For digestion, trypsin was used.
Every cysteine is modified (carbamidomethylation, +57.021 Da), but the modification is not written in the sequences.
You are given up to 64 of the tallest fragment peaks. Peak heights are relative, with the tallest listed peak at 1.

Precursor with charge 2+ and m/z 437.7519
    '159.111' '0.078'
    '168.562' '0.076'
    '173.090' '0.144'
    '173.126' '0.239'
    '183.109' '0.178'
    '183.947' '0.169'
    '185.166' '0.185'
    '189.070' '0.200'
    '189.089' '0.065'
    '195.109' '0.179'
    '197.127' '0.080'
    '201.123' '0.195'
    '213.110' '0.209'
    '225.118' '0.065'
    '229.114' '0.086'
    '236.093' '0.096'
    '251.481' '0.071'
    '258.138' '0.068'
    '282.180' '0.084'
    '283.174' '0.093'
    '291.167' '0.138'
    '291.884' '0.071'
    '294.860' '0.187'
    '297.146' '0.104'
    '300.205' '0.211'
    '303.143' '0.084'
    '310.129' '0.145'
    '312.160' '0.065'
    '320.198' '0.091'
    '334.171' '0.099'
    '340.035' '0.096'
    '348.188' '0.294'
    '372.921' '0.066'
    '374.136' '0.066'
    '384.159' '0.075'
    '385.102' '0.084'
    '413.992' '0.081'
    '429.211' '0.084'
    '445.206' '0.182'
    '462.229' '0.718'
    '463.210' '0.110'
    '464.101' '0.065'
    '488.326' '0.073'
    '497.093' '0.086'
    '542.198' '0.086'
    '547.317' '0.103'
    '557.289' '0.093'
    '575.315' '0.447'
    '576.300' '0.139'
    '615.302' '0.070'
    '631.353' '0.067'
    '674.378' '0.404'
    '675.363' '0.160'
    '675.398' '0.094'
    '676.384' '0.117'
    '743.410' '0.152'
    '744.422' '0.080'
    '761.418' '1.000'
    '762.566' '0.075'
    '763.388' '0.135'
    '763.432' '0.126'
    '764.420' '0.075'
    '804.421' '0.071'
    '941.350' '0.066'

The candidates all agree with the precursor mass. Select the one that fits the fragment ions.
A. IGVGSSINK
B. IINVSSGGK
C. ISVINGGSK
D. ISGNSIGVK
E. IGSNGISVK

Candidate C, ISVINGGSK. Matched b and y ions per candidate: 1 for A, 2 for B, 7 for C, 3 for D and 2 for E.

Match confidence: 99%
Assignments: {"y3": 291.167, "y4": 348.188, "y5": 462.229, "y6": 575.315, "y7": 674.378, "y8": 761.418, "b2": 201.123, "y5-NH3": 445.206, "y8-H2O": 743.410, "b2-H2O": 183.109, "b3-H2O": 282.180, "a2": 173.126}